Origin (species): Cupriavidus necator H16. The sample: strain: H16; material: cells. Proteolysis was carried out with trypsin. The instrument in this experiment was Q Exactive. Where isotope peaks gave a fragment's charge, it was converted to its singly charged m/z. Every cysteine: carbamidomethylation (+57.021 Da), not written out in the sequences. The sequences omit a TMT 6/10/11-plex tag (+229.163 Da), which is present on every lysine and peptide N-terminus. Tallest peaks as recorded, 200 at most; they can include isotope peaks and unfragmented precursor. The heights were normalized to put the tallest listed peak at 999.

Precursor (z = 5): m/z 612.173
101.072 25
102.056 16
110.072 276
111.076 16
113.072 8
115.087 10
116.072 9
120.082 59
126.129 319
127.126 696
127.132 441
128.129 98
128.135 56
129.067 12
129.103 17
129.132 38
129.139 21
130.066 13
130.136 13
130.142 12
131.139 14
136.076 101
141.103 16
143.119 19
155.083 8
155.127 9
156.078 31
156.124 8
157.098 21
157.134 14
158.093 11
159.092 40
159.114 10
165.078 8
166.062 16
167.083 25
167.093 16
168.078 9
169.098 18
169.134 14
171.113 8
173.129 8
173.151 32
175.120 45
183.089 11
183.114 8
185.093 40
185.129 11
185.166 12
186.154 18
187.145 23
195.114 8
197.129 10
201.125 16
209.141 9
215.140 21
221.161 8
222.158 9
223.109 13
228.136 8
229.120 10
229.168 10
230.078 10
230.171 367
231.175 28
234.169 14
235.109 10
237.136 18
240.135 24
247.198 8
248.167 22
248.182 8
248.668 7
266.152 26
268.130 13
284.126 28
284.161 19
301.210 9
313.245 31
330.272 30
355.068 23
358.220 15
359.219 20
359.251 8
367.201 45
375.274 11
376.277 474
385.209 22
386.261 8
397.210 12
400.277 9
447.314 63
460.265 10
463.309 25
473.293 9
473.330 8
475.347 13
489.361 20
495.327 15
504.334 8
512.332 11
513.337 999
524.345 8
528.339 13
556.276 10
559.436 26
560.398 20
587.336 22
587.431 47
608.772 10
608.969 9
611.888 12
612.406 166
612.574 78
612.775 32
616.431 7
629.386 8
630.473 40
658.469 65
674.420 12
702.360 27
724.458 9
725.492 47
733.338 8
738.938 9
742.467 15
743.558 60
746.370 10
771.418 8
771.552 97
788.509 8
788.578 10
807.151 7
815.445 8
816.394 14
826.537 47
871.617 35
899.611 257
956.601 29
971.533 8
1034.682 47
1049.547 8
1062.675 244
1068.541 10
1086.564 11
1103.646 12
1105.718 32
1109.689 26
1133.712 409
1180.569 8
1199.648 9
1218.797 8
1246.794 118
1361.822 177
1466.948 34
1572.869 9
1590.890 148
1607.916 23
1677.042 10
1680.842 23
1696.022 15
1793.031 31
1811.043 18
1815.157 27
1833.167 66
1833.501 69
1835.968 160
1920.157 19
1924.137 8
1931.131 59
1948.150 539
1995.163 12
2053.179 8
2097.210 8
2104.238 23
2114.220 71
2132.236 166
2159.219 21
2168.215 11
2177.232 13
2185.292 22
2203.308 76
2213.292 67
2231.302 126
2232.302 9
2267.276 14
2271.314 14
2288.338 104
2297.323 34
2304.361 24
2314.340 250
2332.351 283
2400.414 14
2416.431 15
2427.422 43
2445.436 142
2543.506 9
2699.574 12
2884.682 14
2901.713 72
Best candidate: KAIQYAIDNDKPSVTLVHK
Estimated probability: 99%
Alternative assignments: -
Modified residues: only the fixed ones
Theoretical neutral mass: 3055.8205 Da
Bond coverage: 16 of 18
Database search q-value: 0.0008
Species: Cupriavidus necator
Residues the ladder does not order: N9-D10, P12-S13
Peak labels: 513.34 [y2] | 127.13 [reporter ion] | 1948.15 [b11] | 376.28 [y1] | 127.13 [reporter ion] | 1133.71 [b6] | 230.17 [tag ion] | 126.13 [reporter ion] | 2332.35 [b15] | 110.07 [imm H] | 899.61 [b4] | 2314.34 [b15-H2O] | 1062.68 [b5] | 1361.82 [b8] | 2132.24 [b13] | 1590.89 [b10] | 2445.44 [b16] | 2231.30 [b14] | 1246.79 [b7] | 136.08 [imm Y] | 128.13 [reporter ion] | 771.55 [b3] | 2203.31 [a14] | 2114.22 [b13-H2O] | 2213.29 [b14-H2O] | 658.47 [b2] | 743.56 [a3] | 1931.13 [b11-NH3] | 128.14 [reporter ion] | 826.54 [y5] | 1034.68 [a5] | 725.49 [y4] | 587.43 [b1] | 2427.42 [b16-H2O] | 185.09 [internal-PS] | 630.47 [a2] | 129.13 [reporter ion] | 871.62 [a4] | 1466.95 [y9] | 1105.72 [a6] | 1793.03 [y12-H2O] | 231.18 [tag ion 13C] | 702.36 [internal-DNDK] | 1109.69 [y8] | 559.44 [a1] | 266.15 [internal-PSV-H2O] | 101.07 [imm Q] | 463.31 [y6++] | 167.08 [internal-PS-H2O] | 2304.36 [a15] | 2104.24 [a13] | 187.15 [internal-TL-CO] | 587.34 [internal-NDK] | 385.21 [internal-PSVT] | 215.14 [internal-TL] | 157.10 [internal-PS-CO] | 129.14 [reporter ion] | 1920.16 [a11] | 284.16 [internal-PSV] | 237.14 [internal-VH] | 1811.04 [y12] | 201.13 [internal-VT] | 111.08 [imm H 13C] | 1696.02 [y11] | 495.33 [y2-H2O] | 131.14 [reporter ion] | 157.13 [internal-AI-CO] | 130.14 [reporter ion] | 1995.16 [y14] | 130.14 [reporter ion] | 185.13 [internal-AI] | 608.77 [p-NH3^5] | 230.08 [internal-DN] | 229.12 [internal-ID] | 197.13 [internal-TL-H2O] | 235.11 [internal-YA] | 473.29 [internal-DK] | 1572.87 [b10-H2O] | 2232.30 [b14 13C] | 608.97 [p-NH3^5 13C] | 209.14 [internal-VH-CO] | 1924.14 [y13] | 359.25 [y1-NH3] | 173.13 [internal-VT-CO] | 1218.80 [a7] | 183.11 [internal-VT-H2O]